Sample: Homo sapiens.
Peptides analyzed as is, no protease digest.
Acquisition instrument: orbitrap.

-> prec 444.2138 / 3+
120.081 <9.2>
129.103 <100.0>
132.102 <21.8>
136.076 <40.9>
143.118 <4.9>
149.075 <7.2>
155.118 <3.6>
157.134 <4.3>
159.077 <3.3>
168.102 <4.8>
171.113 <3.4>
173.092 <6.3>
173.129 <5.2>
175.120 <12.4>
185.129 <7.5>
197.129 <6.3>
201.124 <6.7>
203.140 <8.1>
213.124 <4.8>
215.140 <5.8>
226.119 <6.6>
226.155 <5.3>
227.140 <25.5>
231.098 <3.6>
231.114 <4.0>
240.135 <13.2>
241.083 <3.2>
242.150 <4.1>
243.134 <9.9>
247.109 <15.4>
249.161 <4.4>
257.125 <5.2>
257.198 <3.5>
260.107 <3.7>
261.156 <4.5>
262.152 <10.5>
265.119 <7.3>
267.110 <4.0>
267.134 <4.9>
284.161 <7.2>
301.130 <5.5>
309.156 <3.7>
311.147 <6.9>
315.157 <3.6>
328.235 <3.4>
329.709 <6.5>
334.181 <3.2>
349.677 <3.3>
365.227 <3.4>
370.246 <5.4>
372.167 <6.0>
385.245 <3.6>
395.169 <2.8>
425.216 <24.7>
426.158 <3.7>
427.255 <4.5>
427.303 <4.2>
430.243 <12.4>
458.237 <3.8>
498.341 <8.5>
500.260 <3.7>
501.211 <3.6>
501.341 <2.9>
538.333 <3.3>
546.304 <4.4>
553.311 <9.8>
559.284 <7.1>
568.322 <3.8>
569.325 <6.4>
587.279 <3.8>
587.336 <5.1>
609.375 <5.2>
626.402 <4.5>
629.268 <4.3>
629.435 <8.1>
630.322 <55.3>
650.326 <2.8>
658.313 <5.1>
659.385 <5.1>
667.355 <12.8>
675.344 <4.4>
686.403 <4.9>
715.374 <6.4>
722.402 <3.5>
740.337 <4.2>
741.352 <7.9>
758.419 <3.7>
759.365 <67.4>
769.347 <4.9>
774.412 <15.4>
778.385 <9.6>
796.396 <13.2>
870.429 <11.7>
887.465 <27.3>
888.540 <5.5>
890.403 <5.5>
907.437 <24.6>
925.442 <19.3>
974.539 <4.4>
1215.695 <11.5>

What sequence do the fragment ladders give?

From precursor m/z 444.2138 and charge 3+, the neutral mass comes to 1329.620 Da.

y ladder from the C-terminus, baseline water + proton = 19.018:
y1 175.120: +156.102 = R
y2 262.152: +87.032 = S
y3 425.216: +163.064 = Y
y4 553.311: +128.095 = K
y5 667.355: +114.044 = N
y6 796.396: +129.041 = E
y7 925.442: +129.046 = E
Taking the last y ion from MH+ leaves 405.18 = a gap, not read here

That gives [gap 405.18]EENKYSR; these steps do not settle the rest.

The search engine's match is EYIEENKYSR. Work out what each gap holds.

The gap of 405.18 is EYI, calculated 405.190.
The whole peptide comes to 1329.620 Da, against 1329.620 measured.

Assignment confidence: confident, 99%
Annotated peaks: 136.076 (imm(Y)), 425.216 (y3+), 907.437 (y7-H2O+), 925.442 (y7+), 796.396 (y6+), 667.355 (y5+), 175.120 (y1+), 262.152 (y2+), 553.311 (y4+), 778.385 (y6-H2O+), 265.119 (a2+), 334.181 (y5++), 650.326 (y5-NH3+)